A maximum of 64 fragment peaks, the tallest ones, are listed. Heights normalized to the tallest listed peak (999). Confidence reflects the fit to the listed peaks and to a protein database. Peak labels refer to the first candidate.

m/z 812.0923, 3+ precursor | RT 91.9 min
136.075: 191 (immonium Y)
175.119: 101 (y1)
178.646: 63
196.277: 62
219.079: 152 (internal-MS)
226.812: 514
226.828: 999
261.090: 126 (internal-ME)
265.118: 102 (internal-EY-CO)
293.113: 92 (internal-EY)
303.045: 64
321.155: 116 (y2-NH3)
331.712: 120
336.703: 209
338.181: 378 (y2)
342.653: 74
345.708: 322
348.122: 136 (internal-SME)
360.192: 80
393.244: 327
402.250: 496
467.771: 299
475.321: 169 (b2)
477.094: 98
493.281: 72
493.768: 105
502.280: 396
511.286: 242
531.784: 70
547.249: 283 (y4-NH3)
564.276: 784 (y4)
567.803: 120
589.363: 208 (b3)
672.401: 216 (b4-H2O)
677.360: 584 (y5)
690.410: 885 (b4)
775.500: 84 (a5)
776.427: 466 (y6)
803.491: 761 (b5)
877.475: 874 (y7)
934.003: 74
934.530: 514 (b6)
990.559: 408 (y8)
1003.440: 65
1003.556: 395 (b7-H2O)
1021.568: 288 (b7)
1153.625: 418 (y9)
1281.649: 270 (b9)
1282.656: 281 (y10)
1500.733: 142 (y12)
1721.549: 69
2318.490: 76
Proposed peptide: (tmtpro)-GINTLMSMEYLTVIPEYR (confident)
Mods: a TMTpro tag on the N-terminus
Molecular formula: C103[13C]7H177N23[15N]2O32S2
Calculated mass: 2433.2608 Da
Precursor error: -2.4 ppm
Backbone bonds with an ion: 15 of 17
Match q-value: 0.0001
Source protein: N-acetyltransferase domain-containing protein (Bd2465, Q6MKD4)
Location: 101-118
Species: Bdellovibrio bacteriovorus
Neutral mass: 2433.255 Da
Stretches of unproven order: G1-I2, P15-E16

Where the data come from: The specimen is from Bdellovibrio bacteriovorus HD100. The digesting enzyme was trypsin. Data acquired on Orbitrap Fusion Lumos.